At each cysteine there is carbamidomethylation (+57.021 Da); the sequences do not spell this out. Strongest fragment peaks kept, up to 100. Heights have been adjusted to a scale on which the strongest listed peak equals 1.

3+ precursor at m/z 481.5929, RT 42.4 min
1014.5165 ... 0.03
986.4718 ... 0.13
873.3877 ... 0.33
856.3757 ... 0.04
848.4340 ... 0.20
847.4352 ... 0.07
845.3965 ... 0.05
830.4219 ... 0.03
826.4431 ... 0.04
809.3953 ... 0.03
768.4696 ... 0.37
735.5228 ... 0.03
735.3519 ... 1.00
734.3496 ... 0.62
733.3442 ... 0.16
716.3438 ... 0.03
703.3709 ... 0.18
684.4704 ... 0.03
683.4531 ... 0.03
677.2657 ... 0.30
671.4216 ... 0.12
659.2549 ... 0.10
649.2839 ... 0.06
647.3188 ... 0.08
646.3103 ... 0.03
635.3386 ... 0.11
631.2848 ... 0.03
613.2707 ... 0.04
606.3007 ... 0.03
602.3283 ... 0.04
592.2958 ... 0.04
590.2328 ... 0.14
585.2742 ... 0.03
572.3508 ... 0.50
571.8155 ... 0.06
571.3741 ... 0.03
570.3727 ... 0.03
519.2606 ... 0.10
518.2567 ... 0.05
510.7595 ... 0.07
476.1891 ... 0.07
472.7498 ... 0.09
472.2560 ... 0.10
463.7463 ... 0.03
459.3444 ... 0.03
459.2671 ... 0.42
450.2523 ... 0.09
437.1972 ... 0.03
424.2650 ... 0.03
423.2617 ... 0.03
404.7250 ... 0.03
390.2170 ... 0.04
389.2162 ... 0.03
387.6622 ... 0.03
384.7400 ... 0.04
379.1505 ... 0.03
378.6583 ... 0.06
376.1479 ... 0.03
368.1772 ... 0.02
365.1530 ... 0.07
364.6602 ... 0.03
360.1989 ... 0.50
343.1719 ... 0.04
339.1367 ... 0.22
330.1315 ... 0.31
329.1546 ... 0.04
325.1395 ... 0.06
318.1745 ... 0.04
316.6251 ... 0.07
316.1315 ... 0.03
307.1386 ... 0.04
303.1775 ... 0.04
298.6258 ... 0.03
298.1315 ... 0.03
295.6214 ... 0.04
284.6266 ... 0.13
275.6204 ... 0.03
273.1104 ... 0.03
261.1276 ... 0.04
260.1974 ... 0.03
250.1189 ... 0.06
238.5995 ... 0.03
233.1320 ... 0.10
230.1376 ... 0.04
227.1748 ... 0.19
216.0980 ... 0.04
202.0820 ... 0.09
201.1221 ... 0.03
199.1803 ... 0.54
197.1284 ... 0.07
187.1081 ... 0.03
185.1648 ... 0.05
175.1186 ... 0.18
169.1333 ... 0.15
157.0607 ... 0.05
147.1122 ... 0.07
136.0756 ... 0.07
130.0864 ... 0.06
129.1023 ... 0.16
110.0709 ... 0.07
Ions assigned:
y1 +K 147.1122
y2 +L 260.1974
y3 +Y 423.2617
y5 +PD 635.3386
y5 2+ 318.1745
y8 +ELH 1014.5165
y9 2+ +K 571.8155
b2 +SN 202.0820
b7 2+ 404.7250
b9 2+ +PD 510.7595
b10 2+ +Y 592.2958
y1-H2O 129.1023
y1-NH3 130.0864
imm. H 110.0709
imm. Y 136.0756
Candidates: {"SNVKELHPDYLK": "90%"}
Chemical formula: C65H103N17O20
Bond coverage: 7 of 11
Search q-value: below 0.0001
Neutral mass: 1441.757 Da
Order not shown by the fragments: S1-N2, E5-H7, P8-D9
Likely co-fragmented peptide: RGDM[Oxidation]NSPVLVGGAR, 3+, precursor 482.25. Ions: y1 175.1186, y3 303.1775, b3 329.1546, y4 360.1989, y5 459.2671, y6 572.3508, b5 590.2328, y7 671.4216, b6 677.2657, y8 768.4696, b8 873.3877, b9 986.4718

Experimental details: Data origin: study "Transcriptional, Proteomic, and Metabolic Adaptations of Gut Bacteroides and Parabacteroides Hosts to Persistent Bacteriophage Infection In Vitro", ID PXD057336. Cleaved with trypsin. Run on Orbitrap Exploris 480, fragmented with HCD.